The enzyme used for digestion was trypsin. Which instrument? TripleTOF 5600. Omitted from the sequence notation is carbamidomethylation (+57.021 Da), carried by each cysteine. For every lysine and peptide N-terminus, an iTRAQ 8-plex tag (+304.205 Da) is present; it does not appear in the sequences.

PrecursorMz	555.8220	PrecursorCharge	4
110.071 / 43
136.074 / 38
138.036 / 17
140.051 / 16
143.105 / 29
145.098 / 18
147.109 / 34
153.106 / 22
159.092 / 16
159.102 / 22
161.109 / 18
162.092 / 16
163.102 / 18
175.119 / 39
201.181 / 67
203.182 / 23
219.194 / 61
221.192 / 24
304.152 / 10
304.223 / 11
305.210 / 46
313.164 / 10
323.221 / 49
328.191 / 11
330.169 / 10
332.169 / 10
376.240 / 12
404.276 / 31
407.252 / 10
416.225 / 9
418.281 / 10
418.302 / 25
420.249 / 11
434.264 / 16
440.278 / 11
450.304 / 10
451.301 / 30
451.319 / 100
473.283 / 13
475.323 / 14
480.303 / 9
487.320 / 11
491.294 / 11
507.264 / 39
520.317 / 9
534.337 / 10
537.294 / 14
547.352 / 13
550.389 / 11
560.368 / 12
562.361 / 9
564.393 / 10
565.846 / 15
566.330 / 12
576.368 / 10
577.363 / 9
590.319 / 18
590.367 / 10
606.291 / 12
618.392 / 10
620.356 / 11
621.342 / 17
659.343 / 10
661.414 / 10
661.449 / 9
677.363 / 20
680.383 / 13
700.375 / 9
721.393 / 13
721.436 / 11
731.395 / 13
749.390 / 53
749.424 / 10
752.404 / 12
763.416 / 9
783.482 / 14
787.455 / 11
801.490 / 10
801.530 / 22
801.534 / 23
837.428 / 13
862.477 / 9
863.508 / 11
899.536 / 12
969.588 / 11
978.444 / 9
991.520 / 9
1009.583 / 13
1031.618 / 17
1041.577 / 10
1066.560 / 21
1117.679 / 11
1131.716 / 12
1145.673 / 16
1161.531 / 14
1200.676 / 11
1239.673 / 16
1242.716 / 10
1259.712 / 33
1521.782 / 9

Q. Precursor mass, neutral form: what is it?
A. The calculation (m/z − 1.00728) × 4 returns 2219.259 Da.

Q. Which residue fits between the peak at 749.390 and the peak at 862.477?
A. The gap equals 113.087 and corresponds to leucine or isoleucine (L/I), which has a residue mass of 113.084.

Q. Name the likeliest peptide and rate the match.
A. SDLEIVEVTEPPKR, 99%

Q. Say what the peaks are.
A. 175.119 = y1 | 305.210 = whole tag | 491.294 = y10+++ | 507.264 = b2 | 565.846 = y7++ | 620.356 = b3 | 731.395 = b4-H2O | 749.390 = b4 | 801.530 = y4 | 862.477 = b5 | 1031.618 = y6 | 1242.716 = y8-NH3 | 1259.712 = y8

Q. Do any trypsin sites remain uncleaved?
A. 1 skipped, after K13.

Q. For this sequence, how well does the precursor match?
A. Error in ppm: -1.5 (calculated m/z 555.8228).